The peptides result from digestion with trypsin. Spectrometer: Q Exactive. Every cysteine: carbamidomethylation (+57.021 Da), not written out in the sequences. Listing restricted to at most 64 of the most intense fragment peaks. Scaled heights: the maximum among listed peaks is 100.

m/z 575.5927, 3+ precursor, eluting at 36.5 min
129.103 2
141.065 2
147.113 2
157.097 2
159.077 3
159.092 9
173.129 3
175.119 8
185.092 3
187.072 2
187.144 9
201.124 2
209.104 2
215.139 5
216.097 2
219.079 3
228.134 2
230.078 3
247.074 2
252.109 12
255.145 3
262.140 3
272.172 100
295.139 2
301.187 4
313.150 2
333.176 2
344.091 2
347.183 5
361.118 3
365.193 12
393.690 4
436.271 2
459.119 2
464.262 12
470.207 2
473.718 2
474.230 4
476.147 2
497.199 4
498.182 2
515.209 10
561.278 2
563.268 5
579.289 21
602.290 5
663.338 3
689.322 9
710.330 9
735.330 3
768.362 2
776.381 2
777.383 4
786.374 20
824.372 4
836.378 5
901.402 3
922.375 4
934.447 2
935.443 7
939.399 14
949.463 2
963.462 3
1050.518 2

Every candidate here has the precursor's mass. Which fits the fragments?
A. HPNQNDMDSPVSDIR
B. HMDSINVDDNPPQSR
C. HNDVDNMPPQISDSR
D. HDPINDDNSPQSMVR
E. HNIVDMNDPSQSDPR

Option E, HNIVDMNDPSQSDPR. b and y ions matched to peaks: 1 for A, 1 for B, 2 for C, 1 for D and 16 for E.

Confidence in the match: 0.99
What each peak is: [(175.119, "y1"), (272.172, "y2"), (474.230, "y4"), (602.290, "y5"), (689.322, "y6"), (786.374, "y7"), (393.690, "y7^2"), (901.402, "y8"), (252.109, "b2"), (365.193, "b3"), (464.262, "b4"), (579.289, "b5"), (710.330, "b6"), (824.372, "b7"), (939.399, "b8"), (470.207, "b8^2"), (255.145, "y2-NH3"), (768.362, "y7-H2O"), (347.183, "b3-H2O"), (561.278, "b5-H2O"), (922.375, "b8-NH3"), (157.097, "int PS-CO"), (185.092, "int PS"), (216.097, "int SQ"), (219.079, "int DM-CO"), (228.134, "int NI"), (230.078, "int ND"), (247.074, "int DM"), (295.139, "int PSQ-H2O"), (313.150, "int PSQ"), (361.118, "int DMN"), (476.147, "int DMND"), (515.209, "int PSQSD")]